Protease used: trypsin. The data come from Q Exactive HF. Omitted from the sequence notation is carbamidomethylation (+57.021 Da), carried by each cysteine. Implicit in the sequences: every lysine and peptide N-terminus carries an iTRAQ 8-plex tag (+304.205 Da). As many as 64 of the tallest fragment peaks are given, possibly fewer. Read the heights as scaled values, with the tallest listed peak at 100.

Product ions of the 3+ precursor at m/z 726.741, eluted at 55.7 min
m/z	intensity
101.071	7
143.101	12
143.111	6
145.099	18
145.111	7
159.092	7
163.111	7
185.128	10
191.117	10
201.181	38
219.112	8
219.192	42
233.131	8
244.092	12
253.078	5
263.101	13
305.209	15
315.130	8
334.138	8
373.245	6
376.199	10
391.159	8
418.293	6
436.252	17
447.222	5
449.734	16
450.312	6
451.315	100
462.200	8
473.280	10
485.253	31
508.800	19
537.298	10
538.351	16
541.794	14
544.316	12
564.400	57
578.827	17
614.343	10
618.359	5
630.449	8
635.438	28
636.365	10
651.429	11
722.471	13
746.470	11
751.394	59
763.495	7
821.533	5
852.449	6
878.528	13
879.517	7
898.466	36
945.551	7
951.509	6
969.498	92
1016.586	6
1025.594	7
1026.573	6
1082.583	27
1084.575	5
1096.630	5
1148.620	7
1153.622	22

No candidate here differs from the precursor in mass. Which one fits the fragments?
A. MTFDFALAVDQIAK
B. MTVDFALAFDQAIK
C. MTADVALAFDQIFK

(B)
Count of matched b and y ions: 6 for A, 15 for B and 3 for C.

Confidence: near certain
Labelled peaks: y1 +K at 451.315 | y2 +I at 564.400 | y3 +A at 635.438 | y4 +Q at 763.495 | y5 +D at 878.528 | y6 +F at 1025.594 | y7 +A at 1096.630 | b1 +M at 436.252 | b2 +T at 537.298 | b3 +V at 636.365 | b4 +D at 751.394 | b5 +F at 898.466 | b6 +A at 969.498 | b7 +L at 1082.583 | b8 +A at 1153.622 | y4-NH3 at 746.470 | b3-H2O at 618.359 | int(AL) at 185.128 | int(FA-CO) at 191.117 | int(FA) at 219.112 | int(DQ) at 244.092 | int(DF) at 263.101 | int(DQA) at 315.130 | int(DFA) at 334.138 | int(FDQ) at 391.159 | int(DFAL) at 447.222 | int(AFDQ) at 462.200 | imm. Q at 101.071 | intact tag at 305.209